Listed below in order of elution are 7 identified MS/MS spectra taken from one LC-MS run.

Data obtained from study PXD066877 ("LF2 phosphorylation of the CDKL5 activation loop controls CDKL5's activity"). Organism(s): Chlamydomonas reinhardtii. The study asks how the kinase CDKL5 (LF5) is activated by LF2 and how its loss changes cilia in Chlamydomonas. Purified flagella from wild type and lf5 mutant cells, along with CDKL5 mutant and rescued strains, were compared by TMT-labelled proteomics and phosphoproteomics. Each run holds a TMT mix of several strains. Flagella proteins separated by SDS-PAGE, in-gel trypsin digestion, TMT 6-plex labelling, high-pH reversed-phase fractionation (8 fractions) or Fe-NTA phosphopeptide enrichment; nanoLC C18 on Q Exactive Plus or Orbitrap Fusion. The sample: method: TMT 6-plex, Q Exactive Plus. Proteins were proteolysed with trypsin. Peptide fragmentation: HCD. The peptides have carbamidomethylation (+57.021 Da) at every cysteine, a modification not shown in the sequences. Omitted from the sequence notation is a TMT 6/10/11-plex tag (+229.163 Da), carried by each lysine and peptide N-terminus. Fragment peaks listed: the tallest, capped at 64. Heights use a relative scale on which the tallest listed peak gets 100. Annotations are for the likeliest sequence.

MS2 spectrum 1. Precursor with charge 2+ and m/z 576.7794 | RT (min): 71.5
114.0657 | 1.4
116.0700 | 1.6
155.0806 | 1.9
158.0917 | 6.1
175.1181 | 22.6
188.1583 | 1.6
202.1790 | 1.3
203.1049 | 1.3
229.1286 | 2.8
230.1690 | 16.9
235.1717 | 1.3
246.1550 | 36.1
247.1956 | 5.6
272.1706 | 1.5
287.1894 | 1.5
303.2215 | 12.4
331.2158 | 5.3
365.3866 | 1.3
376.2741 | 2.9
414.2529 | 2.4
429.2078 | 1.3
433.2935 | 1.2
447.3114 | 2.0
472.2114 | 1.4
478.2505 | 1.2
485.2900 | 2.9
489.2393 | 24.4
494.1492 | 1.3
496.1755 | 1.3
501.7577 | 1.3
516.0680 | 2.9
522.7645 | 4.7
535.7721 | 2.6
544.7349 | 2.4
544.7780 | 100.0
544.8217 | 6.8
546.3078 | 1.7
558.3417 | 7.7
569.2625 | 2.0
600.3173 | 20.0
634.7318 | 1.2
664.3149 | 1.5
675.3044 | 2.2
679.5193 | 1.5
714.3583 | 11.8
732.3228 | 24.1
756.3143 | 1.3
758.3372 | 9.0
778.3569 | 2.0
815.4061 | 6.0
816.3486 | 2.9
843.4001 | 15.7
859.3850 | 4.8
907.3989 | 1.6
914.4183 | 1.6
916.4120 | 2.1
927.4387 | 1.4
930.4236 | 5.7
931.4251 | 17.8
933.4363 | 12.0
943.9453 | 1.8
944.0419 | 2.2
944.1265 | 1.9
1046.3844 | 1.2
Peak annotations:
175.1181: y1 +R
246.1550: y2 +A
489.2393: y4 +NE
675.3044: y6 +AD
331.2158: b1 +T
478.2505: b2 +M(+15.99)
664.3149: b4 +AD
778.3569: b5 +N
907.3989: b6 +E
158.0917: y1-NH3
229.1286: y2-NH3
472.2114: y4-NH3
758.3372: y7-CH4SO
414.2529: b2-CH4SO
485.2900: b3-CH4SO
600.3173: b4-CH4SO
714.3583: b5-CH4SO
843.4001: b6-CH4SO
303.2215: a1
544.7780: p-CH4SO 2+
230.1690: intact tag
Interpretation: TM(+15.99)ADNEAR (prob. 0.99)

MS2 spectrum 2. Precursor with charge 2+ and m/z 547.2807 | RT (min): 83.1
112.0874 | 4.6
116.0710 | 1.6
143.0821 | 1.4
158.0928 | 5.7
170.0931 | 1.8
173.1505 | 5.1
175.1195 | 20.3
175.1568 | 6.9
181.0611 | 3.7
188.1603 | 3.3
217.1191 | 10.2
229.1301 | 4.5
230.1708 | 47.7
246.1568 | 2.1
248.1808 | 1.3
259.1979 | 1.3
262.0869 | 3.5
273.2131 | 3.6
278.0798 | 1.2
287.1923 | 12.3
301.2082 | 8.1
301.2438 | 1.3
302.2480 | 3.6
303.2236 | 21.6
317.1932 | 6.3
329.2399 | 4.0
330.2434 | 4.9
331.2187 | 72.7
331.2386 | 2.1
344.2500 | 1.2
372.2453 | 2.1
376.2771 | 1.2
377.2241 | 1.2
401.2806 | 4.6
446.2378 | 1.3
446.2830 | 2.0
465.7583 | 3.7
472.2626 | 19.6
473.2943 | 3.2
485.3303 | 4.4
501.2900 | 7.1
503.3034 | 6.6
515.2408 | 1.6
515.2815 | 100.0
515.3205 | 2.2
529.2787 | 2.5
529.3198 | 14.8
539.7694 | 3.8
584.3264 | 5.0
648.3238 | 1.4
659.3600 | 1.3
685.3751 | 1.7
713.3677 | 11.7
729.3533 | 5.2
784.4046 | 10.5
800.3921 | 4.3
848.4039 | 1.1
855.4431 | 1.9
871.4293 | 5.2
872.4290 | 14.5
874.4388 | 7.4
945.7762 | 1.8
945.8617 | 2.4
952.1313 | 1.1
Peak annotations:
175.1195: y1 +R
246.1568: y2 +A
317.1932: y3 +A
446.2378: y4 +E
301.2082: b1 +A
372.2453: b2 +A
501.2900: b3 +E
648.3238: b4 +M(+15.99)
848.4039: b6 +EA
158.0928: y1-NH3
229.1301: y2-NH3
729.3533: y7-CH4SO
584.3264: b4-CH4SO
713.3677: b5-CH4SO
784.4046: b6-CH4SO
855.4431: b7-CH4SO
273.2131: a1
344.2500: a2
473.2943: a3
515.2815: p-CH4SO 2+
112.0874: imm(R-NH3)
230.1708: intact tag
Interpretation: AAEM(+15.99)EAAR (prob. 0.90)

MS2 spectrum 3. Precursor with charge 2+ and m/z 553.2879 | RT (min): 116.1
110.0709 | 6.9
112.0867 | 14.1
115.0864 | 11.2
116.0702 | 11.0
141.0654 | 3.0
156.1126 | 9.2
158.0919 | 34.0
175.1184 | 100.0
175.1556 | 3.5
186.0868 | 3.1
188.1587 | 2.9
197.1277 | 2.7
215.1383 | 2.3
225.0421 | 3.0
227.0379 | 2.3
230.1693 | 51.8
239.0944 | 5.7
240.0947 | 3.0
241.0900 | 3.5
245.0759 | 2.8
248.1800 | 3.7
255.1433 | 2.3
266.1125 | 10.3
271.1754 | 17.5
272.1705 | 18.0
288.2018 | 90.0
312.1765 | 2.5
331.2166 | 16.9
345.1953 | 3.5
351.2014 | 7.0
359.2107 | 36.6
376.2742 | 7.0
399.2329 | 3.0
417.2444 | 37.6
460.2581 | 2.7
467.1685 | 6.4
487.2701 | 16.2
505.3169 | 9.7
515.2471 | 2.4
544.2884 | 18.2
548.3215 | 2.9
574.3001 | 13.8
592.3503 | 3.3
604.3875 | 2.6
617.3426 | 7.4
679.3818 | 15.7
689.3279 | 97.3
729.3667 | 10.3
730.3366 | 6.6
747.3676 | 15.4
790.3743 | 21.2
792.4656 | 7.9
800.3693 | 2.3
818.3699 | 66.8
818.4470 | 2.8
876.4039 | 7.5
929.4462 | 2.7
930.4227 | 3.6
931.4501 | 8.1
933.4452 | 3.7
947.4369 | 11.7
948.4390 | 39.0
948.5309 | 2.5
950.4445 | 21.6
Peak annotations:
175.1184: y1 +R
288.2018: y2 +L
417.2444: y3 +E
747.3676: y6 +QSD
359.2107: b1 +E
487.2701: b2 +Q
574.3001: b3 +S
689.3279: b4 +D
818.3699: b5 +E
931.4501: b6 +L
158.0919: y1-NH3
271.1754: y2-NH3
399.2329: y3-H2O
515.2471: y4-NH3
730.3366: y6-NH3
331.2166: a1
790.3743: a5
245.0759: int DE
112.0867: imm(R-NH3)
230.1693: intact tag
Interpretation: EQSDELR (prob. 0.99)

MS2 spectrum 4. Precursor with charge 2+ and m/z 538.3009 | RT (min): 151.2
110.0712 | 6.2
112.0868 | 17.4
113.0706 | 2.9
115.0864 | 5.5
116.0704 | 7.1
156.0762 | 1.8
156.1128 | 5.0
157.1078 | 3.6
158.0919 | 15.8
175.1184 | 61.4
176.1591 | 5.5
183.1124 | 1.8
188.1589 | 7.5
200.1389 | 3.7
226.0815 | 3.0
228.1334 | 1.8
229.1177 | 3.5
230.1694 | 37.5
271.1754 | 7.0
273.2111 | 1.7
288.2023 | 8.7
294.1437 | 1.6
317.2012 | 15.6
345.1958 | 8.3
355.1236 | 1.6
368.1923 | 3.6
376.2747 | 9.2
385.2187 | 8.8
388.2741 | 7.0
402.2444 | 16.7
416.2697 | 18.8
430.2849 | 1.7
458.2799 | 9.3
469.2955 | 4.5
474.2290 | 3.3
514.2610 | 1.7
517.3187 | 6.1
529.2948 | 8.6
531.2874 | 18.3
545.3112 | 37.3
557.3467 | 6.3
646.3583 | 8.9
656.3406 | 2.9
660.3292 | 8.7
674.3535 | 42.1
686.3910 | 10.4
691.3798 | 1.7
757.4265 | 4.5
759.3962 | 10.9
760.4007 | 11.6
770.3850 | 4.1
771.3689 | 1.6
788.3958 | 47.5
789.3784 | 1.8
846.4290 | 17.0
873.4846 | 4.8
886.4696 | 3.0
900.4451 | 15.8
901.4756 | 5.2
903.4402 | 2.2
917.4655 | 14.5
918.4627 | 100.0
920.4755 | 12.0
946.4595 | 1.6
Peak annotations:
175.1184: y1 +R
288.2023: y2 +L
402.2444: y3 +N
531.2874: y4 +E
660.3292: y5 +E
759.3962: y6 +V
317.2012: b1 +S
416.2697: b2 +V
545.3112: b3 +E
674.3535: b4 +E
788.3958: b5 +N
901.4756: b6 +L
157.1078: y1-H2O
158.0919: y1-NH3
271.1754: y2-NH3
385.2187: y3-NH3
514.2610: y4-NH3
656.3406: b4-H2O
770.3850: b5-H2O
771.3689: b5-NH3
388.2741: a2
517.3187: a3
646.3583: a4
760.4007: a5
873.4846: a6
529.2948: p-H2O 2+
200.1389: int NL-CO
228.1334: int NL
229.1177: int VE
112.0868: imm(R-NH3)
230.1694: intact tag
Interpretation: SVEENLR (prob. 0.99)

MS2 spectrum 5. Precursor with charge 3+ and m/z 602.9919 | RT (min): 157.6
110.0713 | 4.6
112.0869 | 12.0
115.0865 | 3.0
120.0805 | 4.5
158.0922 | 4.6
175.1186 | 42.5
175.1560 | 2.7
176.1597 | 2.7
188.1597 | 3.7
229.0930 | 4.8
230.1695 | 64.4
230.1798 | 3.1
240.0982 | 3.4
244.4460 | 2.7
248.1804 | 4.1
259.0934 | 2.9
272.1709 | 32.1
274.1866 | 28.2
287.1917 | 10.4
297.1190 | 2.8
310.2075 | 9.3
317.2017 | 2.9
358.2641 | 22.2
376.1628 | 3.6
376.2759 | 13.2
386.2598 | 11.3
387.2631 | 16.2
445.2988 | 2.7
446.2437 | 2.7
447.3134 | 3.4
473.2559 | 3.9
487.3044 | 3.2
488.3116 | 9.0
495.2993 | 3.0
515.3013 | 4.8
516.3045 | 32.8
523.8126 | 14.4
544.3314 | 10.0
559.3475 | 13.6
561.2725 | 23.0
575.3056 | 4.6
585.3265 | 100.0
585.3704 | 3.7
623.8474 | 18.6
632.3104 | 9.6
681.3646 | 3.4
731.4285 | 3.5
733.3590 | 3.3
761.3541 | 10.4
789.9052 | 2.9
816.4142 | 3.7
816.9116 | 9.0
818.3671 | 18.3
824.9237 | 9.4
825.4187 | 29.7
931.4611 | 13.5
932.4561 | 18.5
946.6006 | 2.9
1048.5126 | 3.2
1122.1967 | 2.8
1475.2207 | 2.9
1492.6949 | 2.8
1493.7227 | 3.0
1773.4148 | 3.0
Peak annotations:
175.1186: y1 +R
310.2075: y3 2+ +SK
495.2993: y6 2+ +LQE
523.8126: y7 2+ +G
623.8474: y9 2+ +AE
681.3646: y10 2+ +D
317.2017: b1 +S
446.2437: b2 +E
561.2725: b3 +D
632.3104: b4 +A
761.3541: b5 +E
818.3671: b6 +G
931.4611: b7 +L
816.9116: b11 2+
158.0922: y1-NH3
731.4285: y4-NH3
515.3013: y7-NH3 2+
733.3590: a5
112.0869: imm(R-NH3)
230.1695: intact tag
Interpretation: SEDAEGLQESKR (prob. 0.99)

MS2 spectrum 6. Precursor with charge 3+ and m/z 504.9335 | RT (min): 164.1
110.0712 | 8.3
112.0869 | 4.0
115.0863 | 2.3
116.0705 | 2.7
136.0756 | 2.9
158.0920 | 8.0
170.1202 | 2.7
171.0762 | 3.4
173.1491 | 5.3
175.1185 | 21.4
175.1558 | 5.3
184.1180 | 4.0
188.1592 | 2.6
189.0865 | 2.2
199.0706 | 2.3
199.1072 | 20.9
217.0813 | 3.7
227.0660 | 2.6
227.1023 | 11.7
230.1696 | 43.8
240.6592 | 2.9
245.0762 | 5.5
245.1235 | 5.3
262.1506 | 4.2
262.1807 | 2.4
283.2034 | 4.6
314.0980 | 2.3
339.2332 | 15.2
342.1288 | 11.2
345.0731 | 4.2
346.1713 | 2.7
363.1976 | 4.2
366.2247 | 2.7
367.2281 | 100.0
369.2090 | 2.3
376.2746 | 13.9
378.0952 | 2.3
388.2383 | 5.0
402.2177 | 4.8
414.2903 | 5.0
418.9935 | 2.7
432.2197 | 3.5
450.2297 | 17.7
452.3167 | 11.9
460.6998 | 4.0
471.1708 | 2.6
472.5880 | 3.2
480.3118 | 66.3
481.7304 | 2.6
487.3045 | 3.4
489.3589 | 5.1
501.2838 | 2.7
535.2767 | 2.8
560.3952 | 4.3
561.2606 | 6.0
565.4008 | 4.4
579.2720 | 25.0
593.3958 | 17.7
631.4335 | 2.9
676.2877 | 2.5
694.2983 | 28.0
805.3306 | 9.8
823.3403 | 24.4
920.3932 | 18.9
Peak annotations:
175.1185: y1 +R
262.1506: y2 +S
363.1976: y3 +T
450.2297: y4 +S
579.2720: y5 +E
694.2983: y6 +D
823.3403: y7 +E
920.3932: y8 +P
460.6998: y8 2+
367.2281: b1 +H
184.1180: b1 2+
480.3118: b2 +L
240.6592: b2 2+
593.3958: b3 +L
158.0920: y1-NH3
245.1235: y2-NH3
346.1713: y3-NH3
432.2197: y4-H2O
561.2606: y5-H2O
676.2877: y6-H2O
805.3306: y7-H2O
339.2332: a1
452.3167: a2
565.4008: a3
171.0762: int ST-H2O
189.0865: int ST
199.0706: int ES-H2O
199.1072: int PE-CO
217.0813: int ES
227.0660: int ED-H2O
227.1023: int PE
245.0762: int ED
342.1288: int PED
471.1708: int PEDE
110.0712: imm(H)
112.0869: imm(R-NH3)
230.1696: intact tag
Interpretation: HLLPEDESTSR (prob. 0.99)

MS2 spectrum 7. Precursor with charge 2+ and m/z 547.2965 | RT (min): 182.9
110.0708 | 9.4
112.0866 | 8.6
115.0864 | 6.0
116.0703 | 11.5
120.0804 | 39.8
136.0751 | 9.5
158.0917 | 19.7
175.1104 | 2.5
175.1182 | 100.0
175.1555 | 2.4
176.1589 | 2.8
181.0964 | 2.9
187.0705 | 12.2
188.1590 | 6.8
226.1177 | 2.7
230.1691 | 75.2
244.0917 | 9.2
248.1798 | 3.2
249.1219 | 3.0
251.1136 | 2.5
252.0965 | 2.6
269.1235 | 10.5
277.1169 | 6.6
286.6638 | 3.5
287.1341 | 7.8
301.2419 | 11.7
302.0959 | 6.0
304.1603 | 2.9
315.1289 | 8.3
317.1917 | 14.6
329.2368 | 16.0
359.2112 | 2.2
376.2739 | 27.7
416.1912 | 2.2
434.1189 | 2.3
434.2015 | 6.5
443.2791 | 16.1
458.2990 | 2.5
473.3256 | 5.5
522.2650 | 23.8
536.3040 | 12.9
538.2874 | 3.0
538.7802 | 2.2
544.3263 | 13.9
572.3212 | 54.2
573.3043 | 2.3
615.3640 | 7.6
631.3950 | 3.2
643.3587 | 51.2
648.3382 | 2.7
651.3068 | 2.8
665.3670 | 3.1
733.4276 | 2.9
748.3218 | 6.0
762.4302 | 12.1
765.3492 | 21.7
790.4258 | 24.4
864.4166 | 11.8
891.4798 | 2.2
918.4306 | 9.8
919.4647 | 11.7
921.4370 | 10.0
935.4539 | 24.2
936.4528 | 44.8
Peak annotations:
175.1182: y1 +R
304.1603: y2 +E
522.2650: y4 +AF
651.3068: y5 +E
765.3492: y6 +N
329.2368: b1 +V
443.2791: b2 +N
572.3212: b3 +E
643.3587: b4 +A
790.4258: b5 +F
919.4647: b6 +E
158.0917: y1-NH3
287.1341: y2-NH3
434.2015: y3-NH3
748.3218: y6-NH3
301.2419: a1
544.3263: a3
615.3640: a4
762.4302: a5
538.2874: p-H2O 2+
538.7802: p-NH3 2+
244.0917: int NE
249.1219: int FE-CO
277.1169: int FE
315.1289: int NEA
112.0866: imm(R-NH3)
120.0804: imm(F)
230.1691: intact tag
Interpretation: VNEAFER (prob. 0.99)